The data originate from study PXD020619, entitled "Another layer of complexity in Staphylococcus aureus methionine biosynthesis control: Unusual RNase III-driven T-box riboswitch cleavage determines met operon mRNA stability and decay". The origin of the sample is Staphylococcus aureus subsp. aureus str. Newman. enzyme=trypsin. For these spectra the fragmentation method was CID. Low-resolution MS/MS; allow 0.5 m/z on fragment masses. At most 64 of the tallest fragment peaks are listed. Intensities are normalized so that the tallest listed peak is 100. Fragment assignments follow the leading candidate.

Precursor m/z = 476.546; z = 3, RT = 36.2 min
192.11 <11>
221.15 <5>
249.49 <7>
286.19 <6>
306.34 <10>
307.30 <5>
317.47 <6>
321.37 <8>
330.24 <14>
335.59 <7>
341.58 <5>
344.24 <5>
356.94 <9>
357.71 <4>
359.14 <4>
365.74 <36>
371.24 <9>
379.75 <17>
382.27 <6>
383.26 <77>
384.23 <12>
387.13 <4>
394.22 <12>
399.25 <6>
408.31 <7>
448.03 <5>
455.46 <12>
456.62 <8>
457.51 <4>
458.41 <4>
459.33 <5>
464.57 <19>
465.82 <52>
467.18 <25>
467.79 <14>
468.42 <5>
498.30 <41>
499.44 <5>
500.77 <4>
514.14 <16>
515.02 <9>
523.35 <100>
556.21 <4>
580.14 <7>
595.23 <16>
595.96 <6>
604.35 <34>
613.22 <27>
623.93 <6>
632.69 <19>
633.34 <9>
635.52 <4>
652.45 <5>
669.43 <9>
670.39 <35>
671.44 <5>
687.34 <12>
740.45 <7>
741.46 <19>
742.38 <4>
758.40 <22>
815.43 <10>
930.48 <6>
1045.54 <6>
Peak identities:
192.11 → y3^2
221.15 → b2
286.19 → y2
344.24 → b6^2
379.75 → b7^2
383.26 → y3
384.23 → y3 M+1
399.25 → b8-18^2
408.31 → b8^2
465.82 → b9^2
498.30 → y4
499.44 → y4 M+1
523.35 → b10^2
556.21 → b5
604.35 → y11^2
613.22 → y5 or b12-18^2
632.69 → y12^2
670.39 → y6
671.44 → y6 M+1
687.34 → b6
740.45 → b7-18
741.46 → y7
742.38 → y7 M+1
758.40 → b7
815.43 → b8
930.48 → b9
1045.54 → b10
Likeliest peptide: YGPHTMAGDDPTR(+10.01)
Probability correct: 0.99
Calculated mass: 1426.6175 Da; Explained intensity: 62%; Backbone bonds with an ion: 9 of 12; Protein match: Pyruvate dehydrogenase E1 component subunit alpha (pdhA, P60089); Protein positions: 270-282; Species: Staphylococcus aureus; Precursor neutral mass: 1426.616 Da; Order not fixed by the main ion series: P3-T5, T12-R13